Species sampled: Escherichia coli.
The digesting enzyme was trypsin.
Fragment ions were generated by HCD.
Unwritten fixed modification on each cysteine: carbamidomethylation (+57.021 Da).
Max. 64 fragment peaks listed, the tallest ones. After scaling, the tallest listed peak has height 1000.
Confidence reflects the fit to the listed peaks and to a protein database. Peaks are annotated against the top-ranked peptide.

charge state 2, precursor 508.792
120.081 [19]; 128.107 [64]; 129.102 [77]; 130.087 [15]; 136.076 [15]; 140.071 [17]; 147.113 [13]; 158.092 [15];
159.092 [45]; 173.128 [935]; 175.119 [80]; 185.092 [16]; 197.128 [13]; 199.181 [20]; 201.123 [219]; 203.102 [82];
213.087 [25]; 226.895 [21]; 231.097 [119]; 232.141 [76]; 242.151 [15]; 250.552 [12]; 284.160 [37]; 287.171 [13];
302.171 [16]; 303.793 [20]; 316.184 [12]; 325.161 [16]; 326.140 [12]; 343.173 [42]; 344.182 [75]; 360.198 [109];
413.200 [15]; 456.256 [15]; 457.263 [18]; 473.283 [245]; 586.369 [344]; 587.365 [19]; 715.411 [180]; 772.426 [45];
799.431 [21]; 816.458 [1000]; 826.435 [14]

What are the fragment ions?
175.12 is y1 +R, 232.14 is y2 +G, 360.20 is y3 +Q, 473.28 is y4 +L, 586.37 is y5 +L, 715.41 is y6 +E, 816.46 is y7 +T, 201.12 is b2 +TV, 302.17 is b3 +T, 158.09 is y1-NH3, 343.17 is y3-NH3, 456.26 is y4-NH3, 799.43 is y7-NH3, 284.16 is b3-H2O, 413.20 is b4-H2O, 173.13 is a2, 203.10 is int TE-CO, 213.09 is int TE-H2O, 231.10 is int TE, 242.15 is int LQ, 344.18 is int TEL, 457.26 is int TELL

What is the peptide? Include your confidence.
1. TVTELLQGR - firm

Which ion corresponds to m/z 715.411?
The signal at m/z 715.411 is annotated y6: the last 6 residues (ELLQGR), charge 1+.

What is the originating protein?
Ribosomal protein S12 methylthiotransferase accessory factor YcaO (ycaO, P75838), residues 287 to 295.